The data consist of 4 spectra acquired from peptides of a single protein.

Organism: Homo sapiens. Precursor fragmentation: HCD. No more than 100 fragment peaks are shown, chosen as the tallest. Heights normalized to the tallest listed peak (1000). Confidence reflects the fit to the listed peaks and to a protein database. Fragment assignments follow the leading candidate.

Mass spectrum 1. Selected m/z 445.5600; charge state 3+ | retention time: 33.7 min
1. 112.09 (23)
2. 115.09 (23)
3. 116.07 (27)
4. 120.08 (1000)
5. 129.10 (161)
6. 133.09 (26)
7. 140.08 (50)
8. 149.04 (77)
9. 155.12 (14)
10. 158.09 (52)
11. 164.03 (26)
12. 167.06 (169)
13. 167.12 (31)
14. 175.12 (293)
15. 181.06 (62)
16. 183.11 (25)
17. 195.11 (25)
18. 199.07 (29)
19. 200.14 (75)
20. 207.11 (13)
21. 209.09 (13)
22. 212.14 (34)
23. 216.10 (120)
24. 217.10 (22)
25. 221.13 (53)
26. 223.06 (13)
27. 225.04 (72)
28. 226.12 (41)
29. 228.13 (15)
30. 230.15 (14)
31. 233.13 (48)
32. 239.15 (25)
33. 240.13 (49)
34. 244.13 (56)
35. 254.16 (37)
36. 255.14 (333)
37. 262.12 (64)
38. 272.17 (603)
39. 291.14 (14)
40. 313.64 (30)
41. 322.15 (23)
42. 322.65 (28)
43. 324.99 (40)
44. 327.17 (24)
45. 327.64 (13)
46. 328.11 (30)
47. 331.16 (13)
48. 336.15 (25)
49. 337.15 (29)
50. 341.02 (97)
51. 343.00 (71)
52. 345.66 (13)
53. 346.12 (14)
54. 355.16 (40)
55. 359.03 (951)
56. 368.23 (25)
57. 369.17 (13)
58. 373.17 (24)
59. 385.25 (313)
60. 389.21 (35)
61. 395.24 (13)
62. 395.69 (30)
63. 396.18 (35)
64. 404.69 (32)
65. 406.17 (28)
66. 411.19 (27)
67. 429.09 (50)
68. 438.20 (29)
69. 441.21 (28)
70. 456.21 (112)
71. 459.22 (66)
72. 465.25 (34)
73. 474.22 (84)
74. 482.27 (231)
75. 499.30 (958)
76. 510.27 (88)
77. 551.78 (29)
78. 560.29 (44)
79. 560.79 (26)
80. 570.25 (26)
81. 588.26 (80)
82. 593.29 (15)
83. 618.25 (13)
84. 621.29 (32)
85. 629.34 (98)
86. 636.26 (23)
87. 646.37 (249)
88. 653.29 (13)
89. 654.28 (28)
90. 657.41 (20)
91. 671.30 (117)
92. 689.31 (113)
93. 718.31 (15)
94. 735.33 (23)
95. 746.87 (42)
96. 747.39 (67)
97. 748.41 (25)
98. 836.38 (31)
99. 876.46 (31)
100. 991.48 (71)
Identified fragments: 112.09 Imm-R-NH3; 120.08 Imm-F; 158.09 y1-NH3; 175.12 y1; 199.07 b2-NH3; 200.14 internal NL-CO; 216.10 b2; 228.13 internal NL; 244.13 internal KD; 254.16 y2-H2O; 255.14 y2-NH3; 262.12 internal FN; 272.17 y2; 327.17 b3-NH3; 328.11 internal DET-H2O; 336.15 b6-H2O++; 346.12 internal DET; 355.16 internal KDE-H2O; 368.23 y3-NH3; 373.17 internal KDE; 385.25 y3; 441.21 b4-H2O; 459.22 b4; 474.22 internal KDET; 482.27 y4-NH3; 499.30 y4; 551.78 y9-NH3++; 570.25 b5-H2O; 588.26 b5; 629.34 y5-NH3; 646.37 y5; 671.30 b6-H2O; 689.31 b6; 836.38 b7; 876.46 y7; 991.48 y8
Proposed sequence: SQKDETFNLPR, probability 99%

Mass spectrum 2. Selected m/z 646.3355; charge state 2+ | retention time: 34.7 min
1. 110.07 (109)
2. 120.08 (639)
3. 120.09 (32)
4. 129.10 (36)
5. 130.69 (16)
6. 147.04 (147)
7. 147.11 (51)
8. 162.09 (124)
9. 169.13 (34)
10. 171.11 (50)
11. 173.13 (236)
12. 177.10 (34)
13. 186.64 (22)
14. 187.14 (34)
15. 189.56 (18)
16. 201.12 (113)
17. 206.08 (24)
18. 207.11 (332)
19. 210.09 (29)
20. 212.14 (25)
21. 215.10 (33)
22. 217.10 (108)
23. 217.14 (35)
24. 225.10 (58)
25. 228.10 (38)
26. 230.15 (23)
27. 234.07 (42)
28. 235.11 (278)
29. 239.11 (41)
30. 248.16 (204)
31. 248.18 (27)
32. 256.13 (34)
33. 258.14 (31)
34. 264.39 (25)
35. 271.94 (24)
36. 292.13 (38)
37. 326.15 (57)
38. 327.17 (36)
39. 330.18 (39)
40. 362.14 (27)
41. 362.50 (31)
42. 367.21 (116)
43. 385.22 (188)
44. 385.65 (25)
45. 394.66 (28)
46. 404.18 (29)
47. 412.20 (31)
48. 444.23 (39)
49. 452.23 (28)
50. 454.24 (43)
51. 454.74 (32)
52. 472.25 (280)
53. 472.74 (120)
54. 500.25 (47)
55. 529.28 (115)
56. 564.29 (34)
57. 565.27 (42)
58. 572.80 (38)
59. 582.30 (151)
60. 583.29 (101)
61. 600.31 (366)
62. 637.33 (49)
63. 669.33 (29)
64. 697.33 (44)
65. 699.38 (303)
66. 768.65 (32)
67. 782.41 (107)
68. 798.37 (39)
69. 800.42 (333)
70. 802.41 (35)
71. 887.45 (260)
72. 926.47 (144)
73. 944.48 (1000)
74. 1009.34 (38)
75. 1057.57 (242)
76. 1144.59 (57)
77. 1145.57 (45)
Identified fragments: 110.07 Imm-H; 120.08 Imm-F; 129.10 y1-H2O; 147.11 y1; 171.11 internal LG; 173.13 internal SL-CO; 201.12 internal SL; 207.11 a2; 217.10 b2-H2O; 225.10 internal SH; 230.15 y2-H2O; 235.11 b2; 239.11 internal HT; 248.16 y2; 258.14 internal SLG; 326.15 internal SHT; 330.18 b3-H2O; 367.21 y3-H2O; 385.22 y3; 444.23 y8++; 452.23 internal VQSH; 454.24 y4-H2O; 472.25 y4; 472.74 y9++; 529.28 y10++; 564.29 y11-NH3++; 572.80 y11++; 582.30 y5-H2O; 583.29 y5-NH3; 600.31 y5; 637.33 precursor-H2O++; 699.38 y6; 782.41 y7-H2O; 800.42 y7; 802.41 b8-H2O; 887.45 y8; 926.47 y9-H2O; 944.48 y9; 1057.57 y10; 1144.59 y11; 1145.57 b11
Proposed sequence: FSLGSTVQSHTK, probability 99%

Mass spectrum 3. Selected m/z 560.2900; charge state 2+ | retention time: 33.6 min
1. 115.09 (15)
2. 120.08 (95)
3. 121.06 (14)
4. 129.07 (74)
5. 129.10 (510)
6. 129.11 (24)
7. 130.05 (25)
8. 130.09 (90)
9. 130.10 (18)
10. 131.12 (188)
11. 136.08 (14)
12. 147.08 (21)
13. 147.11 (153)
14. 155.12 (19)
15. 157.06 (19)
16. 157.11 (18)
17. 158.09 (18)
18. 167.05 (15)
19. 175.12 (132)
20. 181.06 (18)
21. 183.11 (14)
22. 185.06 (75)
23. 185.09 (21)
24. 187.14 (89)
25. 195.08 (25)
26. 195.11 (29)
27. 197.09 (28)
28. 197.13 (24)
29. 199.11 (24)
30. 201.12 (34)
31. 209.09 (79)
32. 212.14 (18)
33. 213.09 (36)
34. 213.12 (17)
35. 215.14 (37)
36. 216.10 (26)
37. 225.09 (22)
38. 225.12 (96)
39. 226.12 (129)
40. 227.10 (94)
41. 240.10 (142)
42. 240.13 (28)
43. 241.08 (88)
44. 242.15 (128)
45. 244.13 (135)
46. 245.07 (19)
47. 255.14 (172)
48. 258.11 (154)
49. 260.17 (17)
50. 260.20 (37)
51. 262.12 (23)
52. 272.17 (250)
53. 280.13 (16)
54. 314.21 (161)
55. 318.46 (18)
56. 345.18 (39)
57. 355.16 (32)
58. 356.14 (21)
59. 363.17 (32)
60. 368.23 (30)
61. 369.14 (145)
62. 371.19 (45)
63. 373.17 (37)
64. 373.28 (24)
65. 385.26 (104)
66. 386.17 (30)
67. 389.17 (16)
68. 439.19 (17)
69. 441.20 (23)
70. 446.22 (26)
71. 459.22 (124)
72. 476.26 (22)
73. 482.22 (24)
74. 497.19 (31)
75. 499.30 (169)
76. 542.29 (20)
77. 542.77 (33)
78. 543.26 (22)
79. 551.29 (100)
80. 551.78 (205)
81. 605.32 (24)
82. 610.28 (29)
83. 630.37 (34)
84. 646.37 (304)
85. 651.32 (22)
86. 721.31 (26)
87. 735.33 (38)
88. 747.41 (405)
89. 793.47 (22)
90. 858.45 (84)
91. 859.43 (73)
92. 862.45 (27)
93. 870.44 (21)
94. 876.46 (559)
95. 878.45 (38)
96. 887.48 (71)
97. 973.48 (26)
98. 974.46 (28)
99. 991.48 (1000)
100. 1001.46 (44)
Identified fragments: 120.08 Imm-F; 157.11 y1-H2O; 158.09 y1-NH3; 175.12 y1; 226.12 b2-H2O; 227.10 b2-NH3; 244.13 b2; 245.07 internal DE; 255.14 y2-NH3; 262.12 internal FN; 272.17 y2; 345.18 a3; 355.16 b3-H2O; 356.14 b3-NH3; 363.17 internal TFN; 368.23 y3-NH3; 373.17 b3; 385.26 y3; 551.29 precursor-H2O++; 551.78 precursor-NH3++; 646.37 y5; 735.33 b6; 747.41 y6; 858.45 y7-H2O; 859.43 y7-NH3; 876.46 y7; 973.48 y8-H2O; 974.46 y8-NH3; 991.48 y8
Proposed sequence: KDETFNLPR, probability 99%

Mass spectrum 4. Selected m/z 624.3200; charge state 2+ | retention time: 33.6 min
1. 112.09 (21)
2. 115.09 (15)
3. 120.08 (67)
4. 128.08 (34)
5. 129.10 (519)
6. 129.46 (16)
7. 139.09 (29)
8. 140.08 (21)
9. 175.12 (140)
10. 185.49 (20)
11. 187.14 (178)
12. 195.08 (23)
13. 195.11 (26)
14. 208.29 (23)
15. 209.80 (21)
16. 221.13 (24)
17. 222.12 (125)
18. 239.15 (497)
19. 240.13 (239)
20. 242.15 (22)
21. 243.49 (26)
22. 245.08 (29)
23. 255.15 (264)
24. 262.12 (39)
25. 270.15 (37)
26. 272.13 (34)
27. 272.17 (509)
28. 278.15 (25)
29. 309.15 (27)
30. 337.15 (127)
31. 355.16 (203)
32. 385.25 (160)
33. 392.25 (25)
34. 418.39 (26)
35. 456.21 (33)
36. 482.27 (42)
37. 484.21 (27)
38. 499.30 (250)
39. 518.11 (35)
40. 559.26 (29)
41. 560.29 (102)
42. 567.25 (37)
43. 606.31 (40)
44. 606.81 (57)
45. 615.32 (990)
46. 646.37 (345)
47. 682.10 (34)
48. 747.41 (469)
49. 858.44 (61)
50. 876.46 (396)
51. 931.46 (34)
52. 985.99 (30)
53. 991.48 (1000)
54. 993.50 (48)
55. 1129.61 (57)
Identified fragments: 112.09 Imm-R-NH3; 120.08 Imm-F; 175.12 y1; 239.15 b2-H2O; 240.13 b2-NH3; 245.08 internal DE; 255.15 y2-NH3; 262.12 internal FN; 272.17 y2; 355.16 b3-NH3; 385.25 y3; 482.27 y4-NH3; 484.21 b4-NH3; 499.30 y4; 560.29 y9++; 615.32 precursor-H2O++; 646.37 y5; 747.41 y6; 858.44 y7-H2O; 876.46 y7; 991.48 y8
Proposed sequence: QKDETFNLPR, probability 99%

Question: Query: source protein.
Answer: Guanylate-binding protein 1 (GBP1, P32455).

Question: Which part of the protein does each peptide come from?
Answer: FSLGSTVQSHTK (65-76), SQKDETFNLPR (213-223), QKDETFNLPR (214-223), KDETFNLPR (215-223).

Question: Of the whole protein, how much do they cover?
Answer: The covered part amounts to 23 of 592 residues (4%).